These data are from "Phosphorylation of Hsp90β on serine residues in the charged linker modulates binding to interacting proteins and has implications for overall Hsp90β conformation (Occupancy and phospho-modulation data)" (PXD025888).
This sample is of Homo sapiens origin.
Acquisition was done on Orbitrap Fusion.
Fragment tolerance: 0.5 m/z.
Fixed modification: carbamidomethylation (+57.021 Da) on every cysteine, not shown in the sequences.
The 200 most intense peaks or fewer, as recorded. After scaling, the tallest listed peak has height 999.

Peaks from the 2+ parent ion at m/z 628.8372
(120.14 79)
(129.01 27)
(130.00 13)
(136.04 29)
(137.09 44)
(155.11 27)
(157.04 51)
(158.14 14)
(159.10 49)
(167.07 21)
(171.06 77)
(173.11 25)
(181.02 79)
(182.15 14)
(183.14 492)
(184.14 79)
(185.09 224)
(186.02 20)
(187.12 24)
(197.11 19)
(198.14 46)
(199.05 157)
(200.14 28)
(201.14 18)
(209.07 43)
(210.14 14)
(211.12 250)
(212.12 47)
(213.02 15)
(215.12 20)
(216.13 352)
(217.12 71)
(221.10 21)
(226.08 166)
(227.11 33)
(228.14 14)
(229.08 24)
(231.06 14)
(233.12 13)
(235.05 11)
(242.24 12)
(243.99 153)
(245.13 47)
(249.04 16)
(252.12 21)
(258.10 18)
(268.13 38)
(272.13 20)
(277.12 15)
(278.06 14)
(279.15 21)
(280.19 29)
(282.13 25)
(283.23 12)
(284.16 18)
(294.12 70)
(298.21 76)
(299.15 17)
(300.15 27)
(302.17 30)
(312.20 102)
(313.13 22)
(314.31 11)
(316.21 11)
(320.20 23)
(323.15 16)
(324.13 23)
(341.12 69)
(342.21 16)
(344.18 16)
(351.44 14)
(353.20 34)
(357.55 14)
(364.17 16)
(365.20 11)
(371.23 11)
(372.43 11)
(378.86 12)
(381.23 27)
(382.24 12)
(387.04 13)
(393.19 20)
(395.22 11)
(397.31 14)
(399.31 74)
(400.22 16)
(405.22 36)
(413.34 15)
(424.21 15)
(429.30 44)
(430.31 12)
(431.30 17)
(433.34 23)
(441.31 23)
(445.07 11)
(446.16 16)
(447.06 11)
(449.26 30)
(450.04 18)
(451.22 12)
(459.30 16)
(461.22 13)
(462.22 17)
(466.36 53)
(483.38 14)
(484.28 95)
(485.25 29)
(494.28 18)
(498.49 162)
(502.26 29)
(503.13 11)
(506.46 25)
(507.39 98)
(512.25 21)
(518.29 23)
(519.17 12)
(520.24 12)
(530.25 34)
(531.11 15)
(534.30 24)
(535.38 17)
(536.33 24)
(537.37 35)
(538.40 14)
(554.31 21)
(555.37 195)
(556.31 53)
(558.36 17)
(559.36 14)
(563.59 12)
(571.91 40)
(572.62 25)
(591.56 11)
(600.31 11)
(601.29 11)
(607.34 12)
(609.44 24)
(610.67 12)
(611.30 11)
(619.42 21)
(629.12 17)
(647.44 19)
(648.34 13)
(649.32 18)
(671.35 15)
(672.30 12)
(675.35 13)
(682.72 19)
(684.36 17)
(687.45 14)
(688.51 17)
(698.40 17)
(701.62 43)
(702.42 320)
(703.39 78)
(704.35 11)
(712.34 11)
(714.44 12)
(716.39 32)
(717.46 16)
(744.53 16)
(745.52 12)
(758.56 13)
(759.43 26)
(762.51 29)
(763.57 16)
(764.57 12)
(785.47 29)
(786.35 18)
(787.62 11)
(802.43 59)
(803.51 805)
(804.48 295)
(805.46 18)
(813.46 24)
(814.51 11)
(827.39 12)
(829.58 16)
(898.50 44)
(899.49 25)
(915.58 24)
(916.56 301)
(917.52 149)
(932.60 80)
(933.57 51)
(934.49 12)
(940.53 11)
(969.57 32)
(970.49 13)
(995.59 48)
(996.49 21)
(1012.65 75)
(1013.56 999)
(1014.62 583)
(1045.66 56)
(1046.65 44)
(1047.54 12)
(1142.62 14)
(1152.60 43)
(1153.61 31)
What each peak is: y1 +R[Label:13C(6)15N(4)] at 185.09, y2 +L at 298.21, y3 +W at 484.28, y4 +A at 555.37, y5 +F at 702.42, y6 +T at 803.51, y7 +L at 916.56, y8 +P at 1013.56, y8++ at 507.39, b2 +NE at 243.99, b3 +P at 341.12, y2-H2O at 280.19, y6-H2O at 785.47, y7-H2O at 898.50, y8-H2O at 995.59, y8-H2O++ at 498.49, b2-H2O at 226.08, b3-NH3 at 324.13, a2 at 216.13, immonium F at 120.14, immonium W at 159.10, y3 13C at 485.25, y4 13C at 556.31, y5 13C at 703.39, y6-H2O 13C at 786.35, y6 13C at 804.48, y7 13C at 917.52, y8 13C at 1014.62
Shortlist: {"NEPLTFAWLR[Label:13C(6)15N(4)]": "99%"}
Error: +0.8 ppm; Share of listed intensity explained: 53%; Bonds covered: 8 of 9; Protein's organism: Homo sapiens; Observed mass: 1255.660 Da